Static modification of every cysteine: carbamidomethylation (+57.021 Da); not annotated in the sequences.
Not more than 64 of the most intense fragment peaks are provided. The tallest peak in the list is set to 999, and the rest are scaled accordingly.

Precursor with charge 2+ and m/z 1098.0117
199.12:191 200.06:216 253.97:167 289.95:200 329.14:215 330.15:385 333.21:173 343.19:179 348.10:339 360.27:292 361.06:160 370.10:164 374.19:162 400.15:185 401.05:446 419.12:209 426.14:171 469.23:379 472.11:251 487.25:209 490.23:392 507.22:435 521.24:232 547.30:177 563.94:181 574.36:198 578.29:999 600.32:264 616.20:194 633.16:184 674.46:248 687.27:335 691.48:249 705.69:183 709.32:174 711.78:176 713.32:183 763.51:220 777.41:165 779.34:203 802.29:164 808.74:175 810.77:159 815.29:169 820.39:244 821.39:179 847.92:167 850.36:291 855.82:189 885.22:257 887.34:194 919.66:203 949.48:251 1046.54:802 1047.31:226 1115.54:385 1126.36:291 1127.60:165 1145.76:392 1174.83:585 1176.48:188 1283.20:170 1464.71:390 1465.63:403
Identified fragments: 199.12 is b2-H2O; 330.15 is b3-H2O; 343.19 is y3-NH3; 348.10 is b3; 360.27 is y3; 401.05 is b4-H2O; 419.12 is b4; 472.11 is b5-H2O; 490.23 is b5; 507.22 is y4; 578.29 is y5; 600.32 is b6-H2O; 674.46 is y6-NH3; 691.48 is y6; 713.32 is b7-H2O; 820.39 is y7; 887.34 is b9-H2O; 949.48 is y8; 1046.54 is y9; 1464.71 is y13; 1465.63 is y13 13C
Putative IDs: {"ESMAAQISSDEPEEIAFNVK": "almost certain, 99%"}
Modifications: none | Chemical formula: C93H147N23O36S | Calculated mass: 2194.0100 Da | Backbone bonds with an ion: 11 of 19 | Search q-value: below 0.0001 | From protein: DNA polymerase III, beta subunit (Tery_0008, Q11AE0) | Location: 134-153 | Stretches of unproven order: E1-M3, Q6-I7, S8-E11, N18-K20

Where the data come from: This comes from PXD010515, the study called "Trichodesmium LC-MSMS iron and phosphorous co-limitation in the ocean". Sample source (organism): Trichodesmium erythraeum IMS101. Sample conditions: strain: IMS101. Digestion of the proteins employed trypsin. Measurements were performed with Orbitrap Fusion as the instrument. Fragment m/z values are accurate only to about 0.5.